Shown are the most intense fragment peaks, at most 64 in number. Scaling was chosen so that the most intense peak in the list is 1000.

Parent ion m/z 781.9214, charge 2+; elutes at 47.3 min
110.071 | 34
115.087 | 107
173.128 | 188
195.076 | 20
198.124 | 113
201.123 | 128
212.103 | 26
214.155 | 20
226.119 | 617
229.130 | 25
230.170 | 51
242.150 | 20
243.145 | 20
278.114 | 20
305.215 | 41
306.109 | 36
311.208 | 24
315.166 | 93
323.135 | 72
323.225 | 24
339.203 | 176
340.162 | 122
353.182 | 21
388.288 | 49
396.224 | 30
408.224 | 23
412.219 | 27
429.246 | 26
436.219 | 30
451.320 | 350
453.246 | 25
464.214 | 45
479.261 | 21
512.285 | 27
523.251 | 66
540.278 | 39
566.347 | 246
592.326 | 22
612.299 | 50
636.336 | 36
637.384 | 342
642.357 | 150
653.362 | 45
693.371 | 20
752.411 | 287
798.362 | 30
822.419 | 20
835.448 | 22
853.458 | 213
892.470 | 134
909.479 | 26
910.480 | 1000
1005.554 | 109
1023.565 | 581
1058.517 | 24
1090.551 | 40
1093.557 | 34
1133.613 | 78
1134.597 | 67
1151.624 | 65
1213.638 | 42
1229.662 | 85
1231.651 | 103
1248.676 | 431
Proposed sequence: SLNPQLGTDADK[TMTpro] - almost certain
Mods: a TMTpro tag on K12 | Elemental formula: C60[13C]7H112N16[15N]2O24 | Calculated mass: 1561.8272 Da | Precursor error: +0.6 ppm | Backbone bonds with an ion: 10 of 11 | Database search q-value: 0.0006 | Measured neutral mass: 1561.828 Da | Order not fixed by the main ion series: S1-L2
Ions assigned:
a2: 173.128
int. PQ-CO: 198.124
b2: 201.123
int. NP: 212.103
int. QL-CO: 214.155
int. PQ: 226.119
int. QL: 242.150
intact tag: 305.215
b3: 315.166
int. PQL: 339.203
int. NPQ: 340.162
int. PQLG: 396.224
b4: 412.219
y1: 451.320
int. LNPQ: 453.246
y7 2+: 512.285
b5-NH3: 523.251
b5: 540.278
y2: 566.347
int. PQLGTD: 612.299
b6-NH3: 636.336
y3: 637.384
b6: 653.362
y4: 752.411
y5-H2O: 835.448
y5: 853.458
y6-H2O: 892.470
y6: 910.480
y7-H2O: 1005.554
y7: 1023.565
y8-H2O: 1133.613
y8-NH3: 1134.597
y8: 1151.624
y9-NH3: 1231.651
y9: 1248.676

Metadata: The biological material was derived from Rattus norvegicus. Experimental condition: material: hippocampus; time: young adult (8 weeks old at start); tmt mix: ethanol gavage and water gavage rats; fraction: 12. Proteins were subjected to digestion with trypsin. The measurements were made on Q Exactive HF.